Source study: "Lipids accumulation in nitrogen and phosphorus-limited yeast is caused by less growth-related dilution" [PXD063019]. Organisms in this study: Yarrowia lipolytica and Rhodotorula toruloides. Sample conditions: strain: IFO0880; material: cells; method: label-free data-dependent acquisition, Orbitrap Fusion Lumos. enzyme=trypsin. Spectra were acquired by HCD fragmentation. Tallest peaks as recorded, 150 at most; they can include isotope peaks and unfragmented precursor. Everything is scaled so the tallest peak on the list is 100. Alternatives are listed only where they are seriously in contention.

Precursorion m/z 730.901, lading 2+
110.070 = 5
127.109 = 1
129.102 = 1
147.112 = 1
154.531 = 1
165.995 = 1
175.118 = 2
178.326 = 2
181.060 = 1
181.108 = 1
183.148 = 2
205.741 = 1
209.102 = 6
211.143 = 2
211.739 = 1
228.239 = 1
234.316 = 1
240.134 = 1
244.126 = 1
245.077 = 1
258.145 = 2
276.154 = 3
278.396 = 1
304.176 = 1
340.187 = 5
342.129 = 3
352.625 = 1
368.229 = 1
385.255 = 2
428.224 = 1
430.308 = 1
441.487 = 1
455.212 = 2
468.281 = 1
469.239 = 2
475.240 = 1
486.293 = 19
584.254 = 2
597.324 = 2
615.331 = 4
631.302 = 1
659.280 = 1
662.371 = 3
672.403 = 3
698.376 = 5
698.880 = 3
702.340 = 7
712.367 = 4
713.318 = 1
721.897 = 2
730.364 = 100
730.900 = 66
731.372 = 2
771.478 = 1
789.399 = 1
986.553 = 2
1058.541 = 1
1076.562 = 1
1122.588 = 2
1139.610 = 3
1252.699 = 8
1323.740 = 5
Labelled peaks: H immonium = 110.070; y1 = 175.118; a2 = 181.108; b2 = 209.102; AVS-H2O internal = 240.134; AVS internal = 258.145; b3-H2O = 304.176; y3-NH3 = 368.229; y3 = 385.255; b4 = 475.240; y13^2 = 662.371; y6 = 672.403; p-H2O^2 = 721.897; p^2 = 730.900; y7 = 771.478; b8 = 789.399; y10 = 986.553; b11-H2O = 1058.541; y11-NH3 = 1122.588; y11 = 1139.610; y12 = 1252.699; y13 = 1323.740
Best hit: HAIH[Oxidation]SGAVSVTPIR (probable)
Mods: oxidation on H4
Elemental formula: C63H105N21O19
Monoisotopic mass: 1459.7896 Da
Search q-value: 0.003
Measured neutral mass: 1459.787 Da
Order not fixed by the main ion series: S5-A7, S9-T11, P12-I13